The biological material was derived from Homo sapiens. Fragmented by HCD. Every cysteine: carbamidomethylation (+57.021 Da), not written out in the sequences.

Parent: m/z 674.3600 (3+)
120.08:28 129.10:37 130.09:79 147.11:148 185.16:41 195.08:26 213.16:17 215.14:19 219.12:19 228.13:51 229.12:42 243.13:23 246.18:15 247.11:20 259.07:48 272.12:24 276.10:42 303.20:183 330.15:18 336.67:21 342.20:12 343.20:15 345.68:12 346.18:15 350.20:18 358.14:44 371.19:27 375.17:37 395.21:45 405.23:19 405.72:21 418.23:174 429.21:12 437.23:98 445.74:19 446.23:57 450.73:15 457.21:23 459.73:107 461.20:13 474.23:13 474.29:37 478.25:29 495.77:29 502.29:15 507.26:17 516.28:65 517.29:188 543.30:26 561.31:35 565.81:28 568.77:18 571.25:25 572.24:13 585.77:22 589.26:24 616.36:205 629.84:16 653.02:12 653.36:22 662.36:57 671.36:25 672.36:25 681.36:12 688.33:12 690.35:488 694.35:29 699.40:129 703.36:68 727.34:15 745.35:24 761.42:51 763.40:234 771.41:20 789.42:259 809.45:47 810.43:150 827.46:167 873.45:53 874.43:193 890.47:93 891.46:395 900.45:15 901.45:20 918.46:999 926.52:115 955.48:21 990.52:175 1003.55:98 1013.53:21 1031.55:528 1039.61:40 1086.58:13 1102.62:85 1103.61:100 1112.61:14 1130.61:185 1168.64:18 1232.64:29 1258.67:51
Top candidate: RLGFSEVELVQM[Oxidation]VVDGVK (very high, 99%)
Mods: oxidation on M12
Chemical formula: C89H149N23O28S
Calculated monoisotopic mass: 2020.0663 Da
Precursor mass error: -4.0 ppm
Intensity explained: 89%
Cleavages seen: 13 of 17
Source protein: Creatine kinase B-type (CKB, P12277)
Protein positions: 341-358
Organism: Homo sapiens
Precursor neutral mass: 2020.058 Da
Order taken from the database: R1-S5
Ion assignments:
  147.11 y1
  246.18 y2
  303.20 y3
  418.23 y4
  517.29 y5
  616.36 y6
  763.40 y7
  891.46 y8
  446.23 y8^2+
  990.52 y9
  495.77 y9^2+
  1103.61 y10
  1232.64 y11
  561.31 b5
  690.35 b6
  345.68 b6^2+
  789.42 b7
  395.21 b7^2+
  918.46 b8
  459.73 b8^2+
  1031.55 b9
  516.28 b9^2+
  1130.61 b10
  565.81 b10^2+
  1258.67 b11
  629.84 b11^2+
  703.36 b12^2+
  129.10 y1-18
  130.09 y1-17
  699.40 y7-64
  827.46 y8-64
  873.45 y8-18
  874.43 y8-17
  437.23 y8-18^2+
  926.52 y9-64
  1039.61 y10-64
  1086.58 y10-17
  543.30 b5-18
  336.67 b6-18^2+
  771.41 b7-18
  900.45 b8-18
  450.73 b8-18^2+
  1013.53 b9-18
  1112.61 b10-18
  694.35 b12-18^2+
  662.36 a6
  761.42 a7
  890.47 a8
  1003.55 a9
  1102.62 a10
  653.02 parent-64^3+
  185.16 internal LV-28
  213.16 internal LV
  215.14 internal EL-28
  219.12 internal M[Oxidation]V-28
  228.13 internal VQ
  229.12 internal EV
  243.13 internal EL
  247.11 internal M[Oxidation]V
  272.12 internal VDG
  276.10 internal QM[Oxidation]
  342.20 internal VEL
  346.18 internal M[Oxidation]VV
  371.19 internal VVDG
  375.17 internal VQM[Oxidation]
  461.20 internal M[Oxidation]VVD
  120.08 F immonium
  653.36 parent-64^3+ M+1